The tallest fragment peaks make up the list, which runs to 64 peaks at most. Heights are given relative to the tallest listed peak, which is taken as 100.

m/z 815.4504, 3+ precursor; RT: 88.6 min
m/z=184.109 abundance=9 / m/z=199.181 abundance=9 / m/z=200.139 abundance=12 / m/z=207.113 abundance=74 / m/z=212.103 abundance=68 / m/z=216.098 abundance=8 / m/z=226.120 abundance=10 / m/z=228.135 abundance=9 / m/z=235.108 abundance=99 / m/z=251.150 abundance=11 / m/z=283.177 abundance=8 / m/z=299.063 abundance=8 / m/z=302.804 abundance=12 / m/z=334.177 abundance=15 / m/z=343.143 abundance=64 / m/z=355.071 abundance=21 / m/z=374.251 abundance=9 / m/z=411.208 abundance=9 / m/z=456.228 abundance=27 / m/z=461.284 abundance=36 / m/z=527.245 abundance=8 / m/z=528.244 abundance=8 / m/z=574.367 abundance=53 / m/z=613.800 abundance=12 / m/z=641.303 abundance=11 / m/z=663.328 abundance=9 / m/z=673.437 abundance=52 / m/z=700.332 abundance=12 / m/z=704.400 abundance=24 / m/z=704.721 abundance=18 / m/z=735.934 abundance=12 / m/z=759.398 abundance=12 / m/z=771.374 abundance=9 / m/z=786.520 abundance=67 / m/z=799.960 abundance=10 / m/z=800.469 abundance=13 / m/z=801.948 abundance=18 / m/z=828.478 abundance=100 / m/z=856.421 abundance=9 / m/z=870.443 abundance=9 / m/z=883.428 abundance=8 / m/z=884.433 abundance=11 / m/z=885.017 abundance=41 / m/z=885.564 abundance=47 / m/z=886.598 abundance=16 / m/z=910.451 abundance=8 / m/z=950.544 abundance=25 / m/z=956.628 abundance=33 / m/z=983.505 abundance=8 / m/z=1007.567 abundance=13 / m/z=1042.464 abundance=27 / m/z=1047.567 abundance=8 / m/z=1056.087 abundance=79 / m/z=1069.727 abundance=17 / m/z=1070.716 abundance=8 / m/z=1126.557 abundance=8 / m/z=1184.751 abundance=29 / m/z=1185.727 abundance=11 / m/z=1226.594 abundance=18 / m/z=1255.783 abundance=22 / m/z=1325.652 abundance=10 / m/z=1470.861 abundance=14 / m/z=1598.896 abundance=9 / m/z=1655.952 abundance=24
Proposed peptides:
1. SFVPNMIGGASQADLAVLVISARK	very high
Molecular formula: C108H182N30O32S
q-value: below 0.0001
Precursor neutral mass: 2443.329 Da
Order not fixed by the main ion series: S1-F2, G9-A10, S11-Q12, D14-L15, A16-V17, A22-K24
Ions assigned:
int(PN-CO) 184.109
a2 207.113
int(PN) 212.103
int(SQ) 216.098
int(IGG) 228.135
b2 235.108
b3 334.177
int(PNM) 343.143
y3 374.251
int(PNMI) 456.228
y4 461.284
b5-NH3 528.244
y5 574.367
y6 673.437
y14(2+) 735.934
y7 786.520
y16(2+) 799.960
y16(2+) 13C 800.469
y17(2+) 828.478
y18(2+) 885.017
y19(2+) 950.544
y9 956.628
y20(2+) 1007.567
y21-NH3(2+) 1047.567
y21(2+) 1056.087
y11 1184.751
y12 1255.783
y14 1470.861
y17 1655.952

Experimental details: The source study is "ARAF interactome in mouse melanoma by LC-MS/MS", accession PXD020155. Species: Mus musculus. Conditions of this sample: strain: NRAS-mutated mouse melanoma cells; material: cultured melanoma cells; medium: HAM F-12 with 10% fetal bovine serum; extract: anti-ARAF immunoprecipitation, on-bead tryptic digest. Digestion was done with trypsin. The instrument was Q Exactive HF-X, and the fragmentation method was HCD.